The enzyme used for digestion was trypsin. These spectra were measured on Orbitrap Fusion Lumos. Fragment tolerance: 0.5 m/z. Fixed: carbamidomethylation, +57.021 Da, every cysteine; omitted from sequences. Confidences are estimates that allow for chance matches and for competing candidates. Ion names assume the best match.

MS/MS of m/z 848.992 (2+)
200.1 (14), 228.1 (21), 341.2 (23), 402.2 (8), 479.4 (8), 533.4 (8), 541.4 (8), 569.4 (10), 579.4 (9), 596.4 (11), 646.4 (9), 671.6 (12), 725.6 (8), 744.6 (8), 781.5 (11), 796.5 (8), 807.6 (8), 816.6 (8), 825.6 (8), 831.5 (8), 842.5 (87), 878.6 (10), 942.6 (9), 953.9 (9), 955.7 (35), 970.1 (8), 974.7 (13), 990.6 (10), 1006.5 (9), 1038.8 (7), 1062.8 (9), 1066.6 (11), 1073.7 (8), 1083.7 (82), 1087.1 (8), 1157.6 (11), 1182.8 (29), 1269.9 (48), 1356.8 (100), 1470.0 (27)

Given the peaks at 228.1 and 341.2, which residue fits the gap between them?
The residue mass of leucine or isoleucine (L/I) is 113.1, which matches the gap of 113.1.

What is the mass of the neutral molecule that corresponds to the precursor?
It is 1695.969 Da, since (m/z − 1.00728) × 2 gives that value.

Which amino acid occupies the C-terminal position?
Arginine [R].

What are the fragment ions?
y3: 402.2
y4: 533.4
y5: 646.4
y7: 842.5
y8: 955.7
y9: 1083.7
y10: 1182.8
y11: 1269.9
y12: 1356.8
y13: 1470.0
b2: 228.1
b3: 341.2
y7-NH3: 825.6
y9-NH3: 1066.6
b6-H2O: 596.4
a2: 200.1

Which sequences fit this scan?
NLLSSVQLPVLMLNR - 99%

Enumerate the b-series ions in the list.
b2 and b3.

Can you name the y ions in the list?
y3, y4, y5, y7, y8, y9, y10, y11, y12 and y13.